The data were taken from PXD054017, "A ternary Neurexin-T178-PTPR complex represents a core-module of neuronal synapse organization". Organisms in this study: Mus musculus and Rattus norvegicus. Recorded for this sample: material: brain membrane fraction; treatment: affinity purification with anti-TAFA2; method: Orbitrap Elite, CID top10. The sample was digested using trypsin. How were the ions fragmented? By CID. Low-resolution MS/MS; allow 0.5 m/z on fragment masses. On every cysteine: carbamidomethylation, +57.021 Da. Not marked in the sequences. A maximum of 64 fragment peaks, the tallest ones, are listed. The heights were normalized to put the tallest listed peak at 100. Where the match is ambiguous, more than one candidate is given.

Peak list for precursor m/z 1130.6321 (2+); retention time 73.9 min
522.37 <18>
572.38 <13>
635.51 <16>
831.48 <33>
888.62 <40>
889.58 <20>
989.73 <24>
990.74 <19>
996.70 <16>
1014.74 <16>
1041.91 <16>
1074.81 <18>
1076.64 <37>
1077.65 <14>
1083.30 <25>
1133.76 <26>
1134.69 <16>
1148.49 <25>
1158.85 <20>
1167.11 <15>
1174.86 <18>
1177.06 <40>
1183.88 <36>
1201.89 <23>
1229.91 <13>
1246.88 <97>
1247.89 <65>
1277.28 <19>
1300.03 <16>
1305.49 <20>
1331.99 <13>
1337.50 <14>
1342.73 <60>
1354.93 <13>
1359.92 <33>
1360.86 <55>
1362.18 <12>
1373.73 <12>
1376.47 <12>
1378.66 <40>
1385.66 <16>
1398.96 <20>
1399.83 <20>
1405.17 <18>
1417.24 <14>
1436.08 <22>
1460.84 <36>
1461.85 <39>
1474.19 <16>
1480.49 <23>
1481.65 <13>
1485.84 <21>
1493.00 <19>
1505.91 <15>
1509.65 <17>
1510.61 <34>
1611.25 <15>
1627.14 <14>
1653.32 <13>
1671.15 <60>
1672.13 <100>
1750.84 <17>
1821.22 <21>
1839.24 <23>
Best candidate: SLFGGQPLTILGSTGPVLVFEK, 0.99
Intensity explained: 42%
Measured neutral mass: 2259.250 Da
Cleavage: one end was not made by the enzyme
Residues the ladder does not order: S1-Q6, P7-L8, P16-V17, V19-K22
Fragment matches: 522.37 y4, 572.38 b6-H2O, 635.51 y5, 831.48 y7, 888.62 y8, 889.58 y8 iso1, 989.73 y9, 990.74 y9 iso1, 996.70 b10-H2O, 1014.74 b10, 1076.64 y10, 1077.65 y10 iso1, 1133.76 y11, 1134.69 y11 iso1, 1246.88 y12, 1247.89 y12 iso1, 1354.93 b14-H2O, 1359.92 y13, 1460.84 y14, 1461.85 y14 iso1, 1671.15 y16, 1821.22 b19-NH3, 1839.24 y18-NH3